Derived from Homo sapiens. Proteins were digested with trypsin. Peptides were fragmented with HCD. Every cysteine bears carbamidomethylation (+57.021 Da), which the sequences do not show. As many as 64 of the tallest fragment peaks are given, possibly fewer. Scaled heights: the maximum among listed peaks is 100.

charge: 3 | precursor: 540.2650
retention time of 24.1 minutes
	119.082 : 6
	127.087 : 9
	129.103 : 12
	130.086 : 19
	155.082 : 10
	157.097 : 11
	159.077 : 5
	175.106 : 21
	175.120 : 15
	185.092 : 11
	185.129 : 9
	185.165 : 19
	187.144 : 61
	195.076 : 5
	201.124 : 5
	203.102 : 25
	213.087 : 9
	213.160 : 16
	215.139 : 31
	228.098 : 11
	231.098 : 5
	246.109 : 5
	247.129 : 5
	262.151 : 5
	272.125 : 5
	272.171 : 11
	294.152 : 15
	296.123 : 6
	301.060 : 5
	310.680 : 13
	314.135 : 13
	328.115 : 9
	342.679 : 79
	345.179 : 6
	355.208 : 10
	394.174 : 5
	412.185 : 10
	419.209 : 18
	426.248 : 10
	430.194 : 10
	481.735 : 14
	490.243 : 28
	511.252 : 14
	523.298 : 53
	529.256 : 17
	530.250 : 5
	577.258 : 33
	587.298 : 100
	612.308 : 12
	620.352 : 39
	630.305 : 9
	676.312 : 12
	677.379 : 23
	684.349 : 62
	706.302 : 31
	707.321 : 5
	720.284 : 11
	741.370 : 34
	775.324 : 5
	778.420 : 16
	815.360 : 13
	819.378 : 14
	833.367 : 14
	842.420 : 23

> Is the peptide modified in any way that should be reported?
Yes, the peptide carries oxidation on M14.

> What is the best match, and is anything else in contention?
TTSSAVTETGPPAM(+15.99)PR
ID confidence: confident

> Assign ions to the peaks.
GP-CO internal 127.087
GP internal 155.082
SA internal 159.077
a2 175.106
y1 175.120
b2-H2O 185.092
VT internal 201.124
b2 203.102
TE-H2O internal 213.087
SSA-H2O internal 228.098
TE internal 231.098
SSA internal 246.109
y5-CH4SO 2+ 262.151
b3-H2O 272.125
y2 272.171
y5 2+ 294.152
y6-CH4SO 2+ 310.680
y6 2+ 342.679
SSAV internal 345.179
y3-CH4SO 355.208
y3 419.209
y4-CH4SO 426.248
b5-H2O 430.194
y4 490.243
y5-CH4SO 523.298
b6-H2O 529.256
y5 587.298
y6-CH4SO 620.352
b7-H2O 630.305
y6 684.349
y7 741.370
y8-CH4SO 778.420
y8 842.420

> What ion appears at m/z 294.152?
m/z 294.152 is assigned as y5 2+, that is, the last 5 residues (PAMPR), charge 2+.